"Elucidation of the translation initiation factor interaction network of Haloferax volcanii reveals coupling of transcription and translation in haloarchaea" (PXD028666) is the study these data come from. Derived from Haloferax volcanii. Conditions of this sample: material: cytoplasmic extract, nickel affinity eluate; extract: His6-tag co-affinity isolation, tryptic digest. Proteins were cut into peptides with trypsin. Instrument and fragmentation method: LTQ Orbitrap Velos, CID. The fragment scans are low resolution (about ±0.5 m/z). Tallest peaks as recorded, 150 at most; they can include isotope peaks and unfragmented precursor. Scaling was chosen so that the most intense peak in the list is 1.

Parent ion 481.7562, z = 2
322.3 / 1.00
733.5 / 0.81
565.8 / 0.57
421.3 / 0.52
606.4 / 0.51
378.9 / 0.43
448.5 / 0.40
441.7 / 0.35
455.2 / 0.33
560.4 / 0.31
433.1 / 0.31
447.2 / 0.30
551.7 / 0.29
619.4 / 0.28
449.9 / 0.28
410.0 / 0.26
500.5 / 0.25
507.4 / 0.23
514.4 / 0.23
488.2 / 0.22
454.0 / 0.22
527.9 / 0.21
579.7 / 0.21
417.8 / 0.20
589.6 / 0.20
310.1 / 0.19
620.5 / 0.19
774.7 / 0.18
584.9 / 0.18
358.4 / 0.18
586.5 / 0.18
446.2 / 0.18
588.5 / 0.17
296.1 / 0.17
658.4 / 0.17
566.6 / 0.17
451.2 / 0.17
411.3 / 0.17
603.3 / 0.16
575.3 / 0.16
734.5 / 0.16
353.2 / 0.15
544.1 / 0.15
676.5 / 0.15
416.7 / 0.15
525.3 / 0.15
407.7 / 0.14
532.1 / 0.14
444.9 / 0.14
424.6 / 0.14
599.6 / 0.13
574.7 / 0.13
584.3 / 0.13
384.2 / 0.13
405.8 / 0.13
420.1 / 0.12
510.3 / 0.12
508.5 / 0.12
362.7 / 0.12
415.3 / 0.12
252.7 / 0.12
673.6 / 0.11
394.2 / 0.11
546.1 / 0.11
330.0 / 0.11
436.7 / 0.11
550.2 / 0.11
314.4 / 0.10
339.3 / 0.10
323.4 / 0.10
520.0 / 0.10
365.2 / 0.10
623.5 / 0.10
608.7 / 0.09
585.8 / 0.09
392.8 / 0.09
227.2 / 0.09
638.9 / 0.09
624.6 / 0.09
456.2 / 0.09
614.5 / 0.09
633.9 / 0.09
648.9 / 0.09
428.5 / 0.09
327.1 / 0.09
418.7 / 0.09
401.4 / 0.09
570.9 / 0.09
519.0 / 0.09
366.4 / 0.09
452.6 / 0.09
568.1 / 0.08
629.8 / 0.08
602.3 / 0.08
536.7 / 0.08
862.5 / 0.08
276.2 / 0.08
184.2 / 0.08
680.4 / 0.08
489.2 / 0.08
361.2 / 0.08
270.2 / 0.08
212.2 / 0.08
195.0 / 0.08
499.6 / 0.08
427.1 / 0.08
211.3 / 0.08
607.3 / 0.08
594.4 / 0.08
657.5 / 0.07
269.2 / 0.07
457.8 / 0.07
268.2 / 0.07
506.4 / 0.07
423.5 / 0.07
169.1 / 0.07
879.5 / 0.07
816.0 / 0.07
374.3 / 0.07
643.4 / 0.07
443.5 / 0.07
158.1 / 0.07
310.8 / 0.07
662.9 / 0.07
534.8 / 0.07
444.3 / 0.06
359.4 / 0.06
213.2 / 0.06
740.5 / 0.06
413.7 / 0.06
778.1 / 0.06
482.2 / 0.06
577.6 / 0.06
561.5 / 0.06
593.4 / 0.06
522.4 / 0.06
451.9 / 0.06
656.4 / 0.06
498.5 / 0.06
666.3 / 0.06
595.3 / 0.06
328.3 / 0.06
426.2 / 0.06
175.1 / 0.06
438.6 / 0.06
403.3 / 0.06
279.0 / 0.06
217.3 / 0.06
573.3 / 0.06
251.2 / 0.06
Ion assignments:
175.1 y1
322.3 y2
421.3 y3
522.4 y4
619.4 y5
676.5 y6
733.5 y7
403.3 y3-H2O
212.2 b2-H2O
269.2 b3-H2O
270.2 b3-NH3
525.3 b6-NH3
734.5 y7 isotope
Interpretation: QTGGPTVFR (99%)
Molecular formula: C42H67N13O13
Calculated mass: 961.4981 Da
Mass error: -0.3 ppm
Intensity explained: 16%
Backbone bonds with an ion: 7 of 8
Observed mass: 961.498 Da
Stretches of unproven order: Q1-T2